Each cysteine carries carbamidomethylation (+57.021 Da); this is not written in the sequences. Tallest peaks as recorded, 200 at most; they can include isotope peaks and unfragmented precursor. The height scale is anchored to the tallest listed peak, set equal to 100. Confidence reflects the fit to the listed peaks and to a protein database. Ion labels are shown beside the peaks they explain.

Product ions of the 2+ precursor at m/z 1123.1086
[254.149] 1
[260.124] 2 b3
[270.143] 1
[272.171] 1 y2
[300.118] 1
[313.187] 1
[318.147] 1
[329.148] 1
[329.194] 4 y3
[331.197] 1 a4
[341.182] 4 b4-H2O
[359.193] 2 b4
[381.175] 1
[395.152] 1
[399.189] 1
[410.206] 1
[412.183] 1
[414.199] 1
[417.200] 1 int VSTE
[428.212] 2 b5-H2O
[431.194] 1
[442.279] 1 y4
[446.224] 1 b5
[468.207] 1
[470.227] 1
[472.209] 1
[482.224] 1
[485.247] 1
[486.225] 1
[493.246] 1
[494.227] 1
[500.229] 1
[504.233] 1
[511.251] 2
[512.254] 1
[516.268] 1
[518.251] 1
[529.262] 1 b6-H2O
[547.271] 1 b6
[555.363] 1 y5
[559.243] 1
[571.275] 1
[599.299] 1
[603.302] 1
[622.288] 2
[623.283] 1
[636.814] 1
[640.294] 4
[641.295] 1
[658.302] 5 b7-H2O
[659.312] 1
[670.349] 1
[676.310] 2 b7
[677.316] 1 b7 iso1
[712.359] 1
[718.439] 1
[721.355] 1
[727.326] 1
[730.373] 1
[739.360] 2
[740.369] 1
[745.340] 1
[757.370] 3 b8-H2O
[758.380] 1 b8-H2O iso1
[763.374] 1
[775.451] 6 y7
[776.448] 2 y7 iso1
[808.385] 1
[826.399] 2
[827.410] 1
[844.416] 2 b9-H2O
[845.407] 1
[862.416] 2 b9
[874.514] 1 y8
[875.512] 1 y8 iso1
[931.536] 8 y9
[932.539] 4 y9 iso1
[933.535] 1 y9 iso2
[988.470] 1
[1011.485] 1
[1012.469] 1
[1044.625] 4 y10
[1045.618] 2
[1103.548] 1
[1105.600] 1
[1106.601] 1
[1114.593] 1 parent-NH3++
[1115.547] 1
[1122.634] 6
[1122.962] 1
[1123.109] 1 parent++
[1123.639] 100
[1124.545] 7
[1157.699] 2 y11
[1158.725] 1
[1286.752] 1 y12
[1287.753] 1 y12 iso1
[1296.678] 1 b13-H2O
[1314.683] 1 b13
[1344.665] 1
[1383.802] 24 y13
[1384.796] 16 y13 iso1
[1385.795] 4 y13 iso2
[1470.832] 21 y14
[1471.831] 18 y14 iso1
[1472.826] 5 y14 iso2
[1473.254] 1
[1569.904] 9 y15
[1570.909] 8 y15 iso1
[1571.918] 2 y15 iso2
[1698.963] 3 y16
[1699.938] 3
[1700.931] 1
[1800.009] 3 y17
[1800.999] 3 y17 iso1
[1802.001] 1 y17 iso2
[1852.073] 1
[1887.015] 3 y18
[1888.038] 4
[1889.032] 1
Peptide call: SATVSTEVSPELLGVGYIIGPR
P(correct): 0.99
Molecular formula: C100H165N25O33
Theoretical neutral mass: 2244.2002 Da
Precursor mass error: +1.1 ppm
Bond coverage: 17 of 21
Source protein: Oligopeptide transporter, OPT family (MXAN_3356, Q1D720)
Residues: 216-237
Observed mass: 2244.203 Da

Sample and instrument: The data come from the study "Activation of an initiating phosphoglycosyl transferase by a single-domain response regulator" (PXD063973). The sample was prepared from Myxococcus xanthus DK 1622. Experimental condition: strain: DK1622 background; material: cells. Digestion was done with trypsin. Fragment spectra were generated by HCD and measured on Orbitrap Exploris 480.